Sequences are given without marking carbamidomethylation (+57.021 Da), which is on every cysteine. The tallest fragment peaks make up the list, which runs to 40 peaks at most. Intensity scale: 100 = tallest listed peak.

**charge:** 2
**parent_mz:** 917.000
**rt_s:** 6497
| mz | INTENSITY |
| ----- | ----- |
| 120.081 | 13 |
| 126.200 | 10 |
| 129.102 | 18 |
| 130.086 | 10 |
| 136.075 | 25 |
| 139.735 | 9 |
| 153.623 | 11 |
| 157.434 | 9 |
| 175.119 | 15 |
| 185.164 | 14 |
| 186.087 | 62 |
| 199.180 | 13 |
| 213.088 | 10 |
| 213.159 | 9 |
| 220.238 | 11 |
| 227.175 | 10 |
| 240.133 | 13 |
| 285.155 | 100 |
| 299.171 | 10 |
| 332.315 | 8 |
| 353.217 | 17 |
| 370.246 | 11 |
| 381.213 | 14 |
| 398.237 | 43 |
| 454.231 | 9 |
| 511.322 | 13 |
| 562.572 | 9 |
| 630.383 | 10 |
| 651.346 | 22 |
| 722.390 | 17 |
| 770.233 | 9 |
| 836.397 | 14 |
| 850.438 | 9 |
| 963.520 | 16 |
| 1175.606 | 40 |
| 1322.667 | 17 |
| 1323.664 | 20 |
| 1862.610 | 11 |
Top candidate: ANVLIFPDIQAGNIGYK (prob. 0.99)
Modified residues: none
Formula: C85H133N21O24
Calculated monoisotopic mass: 1831.9832 Da
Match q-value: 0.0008
Precursor neutral mass: 1831.985 Da
Peak labels: 651.346 = y6, 722.390 = y7, 850.438 = y8, 963.520 = y9, 1175.606 = y11, 1322.667 = y12, 186.087 = b2, 285.155 = b3, 398.237 = b4, 511.322 = b5, 129.102 = y1-H2O, 130.086 = y1-NH3, 381.213 = b4-NH3, 370.246 = a4, 185.164 = VL-CO internal, 199.180 = LI-CO internal, 213.088 = PD internal, 213.159 = VL internal, 227.175 = LI internal, 454.231 = PDIQ internal, 120.081 = imm(F), 136.075 = imm(Y), 1323.664 = y12 isotope

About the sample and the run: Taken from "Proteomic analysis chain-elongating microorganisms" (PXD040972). Conditions of this sample: organism: Clostridium kluyveri-dominated enrichment culture; material: cell pellet; medium: mineral medium. For digestion, trypsin was used. The measurements used Q Exactive as the mass spectrometer and HCD for fragmentation.